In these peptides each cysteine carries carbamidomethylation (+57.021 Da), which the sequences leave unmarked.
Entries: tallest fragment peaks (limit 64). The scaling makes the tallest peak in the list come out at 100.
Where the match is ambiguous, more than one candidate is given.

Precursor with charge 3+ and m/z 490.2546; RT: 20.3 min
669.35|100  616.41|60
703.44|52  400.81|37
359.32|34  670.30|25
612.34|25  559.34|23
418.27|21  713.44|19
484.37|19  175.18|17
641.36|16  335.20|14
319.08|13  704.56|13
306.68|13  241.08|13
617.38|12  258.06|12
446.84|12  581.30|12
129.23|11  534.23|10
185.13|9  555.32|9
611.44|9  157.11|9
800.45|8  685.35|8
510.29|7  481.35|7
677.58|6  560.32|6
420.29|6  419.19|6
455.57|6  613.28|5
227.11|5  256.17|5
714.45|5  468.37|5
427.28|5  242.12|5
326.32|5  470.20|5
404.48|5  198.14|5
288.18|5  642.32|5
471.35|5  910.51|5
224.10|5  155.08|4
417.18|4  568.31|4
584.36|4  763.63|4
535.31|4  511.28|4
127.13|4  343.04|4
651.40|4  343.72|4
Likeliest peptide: TRPEAGGPSGAEALR (prob. 0.99)
Modifications: none; Elemental formula: C60H101N21O22; Precursor mass error: -0.7 ppm; Explained intensity: 65%; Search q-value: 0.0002
Explained peaks: 175.18 y_1, 288.18 y_2, 359.32 y_3, 559.34 y_5, 616.41 y_6, 703.44 y_7, 800.45 y_8, 400.81 y_8^2, 555.32 b_5, 612.34 b_6, 306.68 b_6^2, 669.35 b_7, 335.20 b_7^2, 427.28 b_9^2, 910.51 b_10, 157.11 y_1-H2O, 651.40 b_7-H2O, 418.27 b_9-H2O^2, 446.84 b_10-H2O^2, 584.36 a_6, 560.32 y_5+i, 613.28 b_6+i, 617.38 y_6+i, 670.30 b_7+i, 704.56 y_7+i

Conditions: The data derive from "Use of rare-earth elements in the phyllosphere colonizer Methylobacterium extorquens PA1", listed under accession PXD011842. The sample was obtained from Methylorubrum extorquens PA1. Experimental condition: strain: PA1; material: bacterial cells. Proteins were digested with trypsin. For these measurements the instrument was Orbitrap Fusion and fragmentation was done by HCD. Fragment masses are of low resolution, good to about 0.5 m/z.